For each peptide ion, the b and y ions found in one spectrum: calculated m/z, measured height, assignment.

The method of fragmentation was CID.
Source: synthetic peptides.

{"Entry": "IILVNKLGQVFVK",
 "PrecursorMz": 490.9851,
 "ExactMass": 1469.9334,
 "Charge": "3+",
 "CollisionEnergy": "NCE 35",
 "Mz": [227.18, 340.26, 439.33, 516.81, 566.35, 622.89, 677.40, 679.43],
 "rel_int": [170, 20, 10, 60, 110, 1000, 20, 70],
 "assignment": ["b2", "b3", "b4", "y9^2", "y10^2", "y11^2", "y6", "y12^2"]}

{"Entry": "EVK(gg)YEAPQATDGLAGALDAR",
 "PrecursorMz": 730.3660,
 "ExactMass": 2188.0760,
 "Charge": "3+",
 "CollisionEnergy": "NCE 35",
 "Mz": [229.12, 246.16, 337.19, 361.18, 422.24, 471.26, 474.27, 530.28, 545.30, 565.79, 602.33, 616.30, 634.32, 673.36, 678.35, 702.33, 713.87, 758.87, 763.36, 778.39, 786.45, 794.39, 822.90, 834.40, 843.47, 858.42, 859.92, 914.96, 958.50, 972.47, 980.99, 1007.99, 1059.54, 1130.58],
 "rel_int": [10, 80, 10, 110, 10, 50, 150, 30, 140, 40, 1000, 70, 20, 550, 200, 40, 90, 230, 50, 40, 100, 240, 50, 130, 120, 150, 120, 160, 70, 60, 100, 20, 40, 30],
 "assignment": ["b2", "y2", "y7^2", "y3", "y9^2", "b3", "y4", "y11^2", "y5", "y12^2", "y6", "b10^2", "b4", "y7", "y14^2", "b12^2", "y15^2", "b13^2", "b5", "y16^2", "y8", "b14^2", "b15^2", "b6", "y9", "b16^2", "y17^2", "b17^2", "y10", "b18^2", "y18^2", "b19^2", "y11", "y12"]}

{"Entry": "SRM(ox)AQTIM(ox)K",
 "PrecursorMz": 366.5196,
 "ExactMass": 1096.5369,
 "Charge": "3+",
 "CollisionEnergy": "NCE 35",
 "Mz": [147.11, 244.14, 295.64, 318.67, 346.16, 354.19, 407.23, 427.71, 462.21, 476.22, 508.28, 691.32],
 "rel_int": [45, 318, 318, 318, 409, 136, 136, 1000, 91, 273, 409, 45],
 "assignment": ["y1", "b2", "b5^2", "y5^2", "b6^2", "y6^2", "y3", "y7^2", "b4", "b8^2", "y4", "b6"]}

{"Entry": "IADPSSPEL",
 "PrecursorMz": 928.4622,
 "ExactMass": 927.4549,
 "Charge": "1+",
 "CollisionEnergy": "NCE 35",
 "Mz": [358.20, 397.21, 445.23, 484.24, 571.27, 629.31, 668.33, 744.34, 797.37, 815.38],
 "rel_int": [240, 10, 90, 20, 1000, 940, 50, 480, 370, 50],
 "assignment": ["y3", "b4", "y4", "b5", "b6", "y6", "b7", "y7", "b8", "y8"]}

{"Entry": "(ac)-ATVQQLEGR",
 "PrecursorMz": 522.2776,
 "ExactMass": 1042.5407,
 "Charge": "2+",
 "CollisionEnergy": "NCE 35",
 "Mz": [175.12, 215.10, 232.14, 301.67, 314.17, 361.18, 365.70, 415.23, 442.23, 465.75, 474.27, 570.29, 602.33, 683.37, 730.38, 812.41, 829.45, 869.44, 930.50],
 "rel_int": [380, 50, 230, 130, 200, 200, 250, 90, 80, 720, 150, 110, 1000, 230, 630, 210, 30, 210, 20],
 "assignment": ["y1", "b2", "y2", "y5^2", "b3", "y3", "y6^2", "y7^2", "b4", "y8^2", "y4", "b5", "y5", "b6", "y6", "b7", "y7", "b8", "y8"]}

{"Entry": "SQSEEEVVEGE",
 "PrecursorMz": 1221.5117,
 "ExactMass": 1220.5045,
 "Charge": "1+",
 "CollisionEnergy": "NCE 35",
 "Mz": [432.17, 561.22, 661.30, 690.26, 789.33, 790.35, 888.39, 919.39, 1006.42, 1017.44, 1074.46],
 "rel_int": [32, 63, 111, 190, 413, 1000, 587, 302, 48, 381, 222],
 "assignment": ["b4", "b5", "y6", "b6", "b7", "y7", "b8", "y8", "y9", "b9", "b10"]}

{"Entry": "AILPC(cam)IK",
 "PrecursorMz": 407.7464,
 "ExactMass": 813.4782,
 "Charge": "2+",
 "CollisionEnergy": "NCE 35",
 "Mz": [185.13, 298.21, 315.69, 517.28, 630.36, 668.38],
 "rel_int": [380, 390, 160, 1000, 920, 20],
 "assignment": ["b2", "b3", "y5^2", "y4", "y5", "b6"]}

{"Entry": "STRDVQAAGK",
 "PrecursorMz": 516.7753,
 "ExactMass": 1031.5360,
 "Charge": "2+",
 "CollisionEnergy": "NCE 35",
 "Mz": [147.11, 189.09, 204.13, 275.17, 344.68, 345.19, 346.21, 379.69, 415.21, 422.74, 443.72, 460.22, 473.26, 474.27, 559.28, 573.34, 687.34, 688.36, 758.38, 829.42, 844.46, 886.44],
 "rel_int": [20, 20, 310, 250, 20, 60, 210, 40, 20, 40, 50, 270, 50, 90, 120, 210, 330, 210, 420, 1000, 10, 480],
 "assignment": ["y1", "b2", "y2", "y3", "y7^2", "b3", "y4", "b7^2", "b8^2", "y8^2", "b9^2", "b4", "y9^2", "y5", "b5", "y6", "b6", "y7", "b7", "b8", "y8", "b9"]}

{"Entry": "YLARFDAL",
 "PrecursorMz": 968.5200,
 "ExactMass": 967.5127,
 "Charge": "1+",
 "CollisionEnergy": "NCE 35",
 "Mz": [504.29, 621.34, 651.36, 692.37, 766.39, 837.43],
 "rel_int": [90, 20, 20, 20, 1000, 140],
 "assignment": ["b4", "y5", "b5", "y6", "b6", "b7"]}